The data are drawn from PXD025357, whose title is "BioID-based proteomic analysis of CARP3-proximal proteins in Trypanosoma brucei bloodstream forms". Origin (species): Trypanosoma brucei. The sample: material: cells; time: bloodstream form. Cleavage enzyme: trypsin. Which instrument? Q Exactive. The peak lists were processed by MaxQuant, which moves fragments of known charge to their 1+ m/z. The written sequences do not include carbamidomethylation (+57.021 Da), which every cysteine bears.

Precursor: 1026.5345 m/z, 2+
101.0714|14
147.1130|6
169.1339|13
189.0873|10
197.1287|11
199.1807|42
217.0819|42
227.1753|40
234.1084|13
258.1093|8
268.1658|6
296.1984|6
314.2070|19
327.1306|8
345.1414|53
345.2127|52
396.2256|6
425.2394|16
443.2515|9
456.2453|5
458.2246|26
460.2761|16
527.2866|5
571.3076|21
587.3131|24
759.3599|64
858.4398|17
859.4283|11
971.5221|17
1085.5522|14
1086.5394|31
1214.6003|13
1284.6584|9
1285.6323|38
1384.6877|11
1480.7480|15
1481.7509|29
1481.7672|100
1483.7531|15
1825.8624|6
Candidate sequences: {"LISEQPVAQN(deam)LVGDNQPTK": "leaning, 80%", "LISEQPVAQ(deam)NLVGDNQPTK": "doubtful, 20%"}
The fragments leave the site open.
Protein: Variant surface glycoprotein MITAT 1.2 (P26332)
Measured neutral mass: 2051.054 Da
Interpreted peaks for the first candidate: 101.0714 [immonium Q], 147.1130 [y1], 169.1339 [internal-PV-28], 189.0873 [internal-SE-28], 197.1287 [internal-PV], 199.1807 [a2], 217.0819 [internal-SE], 227.1753 [b2], 258.1093 [internal-EQ], 268.1658 [internal-PVA], 296.1984 [b3-18], 314.2070 [b3], 327.1306 [internal-SEQ-18], 345.1414 [internal-SEQ], 345.2127 [y3], 396.2256 [internal-QPVA], 425.2394 [b4-18], 443.2515 [b4], 456.2453 [y4-17], 458.2246 [internal-ISEQ], 571.3076 [b5], 587.3131 [y5], 759.3599 [y7], 858.4398 [y8], 971.5221 [y9], 1086.5394 [y10], 1214.6003 [y11], 1285.6323 [y12], 1384.6877 [y13], 1481.7672 [y14], 1825.8624 [y17]